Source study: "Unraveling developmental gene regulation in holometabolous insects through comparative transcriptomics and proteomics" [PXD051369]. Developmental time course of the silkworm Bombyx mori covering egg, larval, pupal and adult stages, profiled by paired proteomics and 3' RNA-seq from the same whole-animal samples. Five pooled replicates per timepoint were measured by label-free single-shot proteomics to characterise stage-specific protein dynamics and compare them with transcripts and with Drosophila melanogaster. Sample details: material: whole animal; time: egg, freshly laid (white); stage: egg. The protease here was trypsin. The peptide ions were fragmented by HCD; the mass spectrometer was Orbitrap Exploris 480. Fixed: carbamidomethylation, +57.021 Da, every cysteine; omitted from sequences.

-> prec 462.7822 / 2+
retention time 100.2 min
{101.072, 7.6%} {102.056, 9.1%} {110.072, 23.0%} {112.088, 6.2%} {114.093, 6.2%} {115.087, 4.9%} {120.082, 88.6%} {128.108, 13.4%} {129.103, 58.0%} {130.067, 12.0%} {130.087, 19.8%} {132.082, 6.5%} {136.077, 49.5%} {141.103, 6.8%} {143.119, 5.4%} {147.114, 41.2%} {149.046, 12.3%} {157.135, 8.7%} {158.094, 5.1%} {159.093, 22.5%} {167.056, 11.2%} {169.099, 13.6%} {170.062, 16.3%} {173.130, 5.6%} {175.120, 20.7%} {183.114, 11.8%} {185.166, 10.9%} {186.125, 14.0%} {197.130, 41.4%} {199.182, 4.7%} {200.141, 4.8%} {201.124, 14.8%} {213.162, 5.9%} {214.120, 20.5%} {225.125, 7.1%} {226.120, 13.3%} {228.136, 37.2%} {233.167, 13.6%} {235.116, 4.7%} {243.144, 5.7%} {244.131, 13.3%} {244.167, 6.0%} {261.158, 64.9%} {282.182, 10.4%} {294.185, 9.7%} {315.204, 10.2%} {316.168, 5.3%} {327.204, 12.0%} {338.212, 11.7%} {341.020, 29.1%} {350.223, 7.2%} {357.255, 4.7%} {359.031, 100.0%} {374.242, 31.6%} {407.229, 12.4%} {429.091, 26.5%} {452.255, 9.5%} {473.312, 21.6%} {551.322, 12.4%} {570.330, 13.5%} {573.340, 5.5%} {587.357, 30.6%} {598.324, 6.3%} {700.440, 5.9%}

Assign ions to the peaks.
y1 at 147.114, y2 at 261.158, y3 at 374.242, y4 at 473.312, y5 at 587.357, y5²⁺ at 294.185, y6 at 700.440, b2 at 225.125, b3 at 338.212, b4 at 452.255, b5 at 551.322, y1-H2O at 129.103, y1-NH3 at 130.087, y2-NH3 at 244.131, y5-NH3 at 570.330, a2 at 197.130, internal LNV at 327.204, immonium Q at 101.072

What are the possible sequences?
[-17.0265]-QLLNVINK - 99%